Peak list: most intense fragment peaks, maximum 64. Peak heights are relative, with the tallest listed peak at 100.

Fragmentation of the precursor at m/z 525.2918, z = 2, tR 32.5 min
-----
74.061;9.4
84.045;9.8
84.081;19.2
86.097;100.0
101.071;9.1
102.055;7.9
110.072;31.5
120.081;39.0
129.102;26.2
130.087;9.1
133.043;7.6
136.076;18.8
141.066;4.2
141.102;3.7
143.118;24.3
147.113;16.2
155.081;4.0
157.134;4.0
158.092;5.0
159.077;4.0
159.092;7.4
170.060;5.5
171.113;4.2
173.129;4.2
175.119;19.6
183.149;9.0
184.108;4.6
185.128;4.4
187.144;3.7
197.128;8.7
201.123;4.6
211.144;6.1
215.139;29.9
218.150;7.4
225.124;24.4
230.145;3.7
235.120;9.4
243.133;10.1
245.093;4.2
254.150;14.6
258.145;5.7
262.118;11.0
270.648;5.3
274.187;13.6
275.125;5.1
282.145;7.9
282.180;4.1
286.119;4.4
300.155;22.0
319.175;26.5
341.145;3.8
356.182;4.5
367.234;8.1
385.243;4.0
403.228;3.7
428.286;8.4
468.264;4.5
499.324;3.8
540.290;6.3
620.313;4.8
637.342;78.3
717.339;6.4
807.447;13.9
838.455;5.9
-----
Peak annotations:
175.119  y1 +R
274.187  y2 +V
403.228  y3 +E
540.290  y4 +H
270.648  y4(2+)
637.342  y5 +P
319.175  y5(2+)
807.447  y7 +GI
243.133  b2 +EL
300.155  b3 +G
158.092  y1-17
620.313  y5-17
225.124  b2-18
282.145  b3-18
102.055  a1
215.139  a2
143.118  internal LG-28
171.113  internal LG
183.149  internal IP-28
211.144  internal IP
235.120  internal PH
84.045  Imm-E-18
86.097  Imm-L/I
110.072  Imm-H
What it could be: {"ELGIPHEVR": "99%"}
Mods: none; Formula: C46H76N14O14; Monoisotopic mass: 1048.5665 Da; Mass error: +2.4 ppm; Share of listed intensity explained: 59%; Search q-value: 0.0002; Protein match: N5-carboxyaminoimidazole ribonucleotide mutase (purE, Q1D9B9); Protein positions: 31-39; Species: Myxococcus xanthus; Observed mass: 1048.569 Da; Residues whose order the peaks leave open: E1-L2

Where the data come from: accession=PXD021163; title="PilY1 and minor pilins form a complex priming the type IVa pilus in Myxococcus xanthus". The sample was obtained from Myxococcus xanthus DK 1622. Sample conditions: strain: DK1622 derivative. Protease: trypsin. Measurements were performed with Q Exactive as the instrument.